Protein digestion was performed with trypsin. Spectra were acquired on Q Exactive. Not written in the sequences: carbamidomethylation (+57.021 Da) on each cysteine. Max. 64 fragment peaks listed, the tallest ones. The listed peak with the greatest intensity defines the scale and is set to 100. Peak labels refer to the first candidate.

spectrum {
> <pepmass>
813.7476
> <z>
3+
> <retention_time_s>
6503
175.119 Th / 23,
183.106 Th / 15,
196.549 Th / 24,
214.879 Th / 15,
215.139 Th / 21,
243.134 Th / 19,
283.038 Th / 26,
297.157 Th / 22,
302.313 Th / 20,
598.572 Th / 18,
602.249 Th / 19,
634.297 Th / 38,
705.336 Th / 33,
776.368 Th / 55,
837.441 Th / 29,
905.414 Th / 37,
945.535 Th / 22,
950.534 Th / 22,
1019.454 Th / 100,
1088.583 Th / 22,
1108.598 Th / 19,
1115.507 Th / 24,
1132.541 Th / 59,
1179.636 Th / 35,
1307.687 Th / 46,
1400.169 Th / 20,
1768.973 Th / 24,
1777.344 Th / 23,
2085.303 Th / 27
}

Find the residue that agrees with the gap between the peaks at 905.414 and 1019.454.
The two peaks differ by 114.040; this matches asparagine (N), residue mass 114.043.

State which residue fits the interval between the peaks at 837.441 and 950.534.
The spacing of 113.093 matches leucine or isoleucine (L/I), whose residue mass is 113.084.

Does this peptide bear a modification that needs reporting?
No.

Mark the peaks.
175.119 (y1), 215.139 (a2), 243.134 (b2), 634.297 (y5), 705.336 (y6), 776.368 (y7), 837.441 (b8), 905.414 (y8), 950.534 (b9), 1019.454 (y9), 1108.598 (b11), 1115.507 (y10-NH3), 1132.541 (y10), 1179.636 (b12), 1307.687 (b13)

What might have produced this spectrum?
LELSHVTGITGAQINEAACDLAR
How sure: very strong

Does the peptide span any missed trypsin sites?
None.

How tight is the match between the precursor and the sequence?
The calculated value is m/z 813.7481, and the resulting error is -0.6 ppm.

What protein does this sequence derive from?
Betaine homocysteine methyltransferase isoform 4 (V9HZ12), residues 78 to 100; the same sequence is also encoded elsewhere (other genes: 1).

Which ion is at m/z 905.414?
m/z 905.414 is labelled y8, which refers to the last 8 residues (EAACDLAR), charge 1+.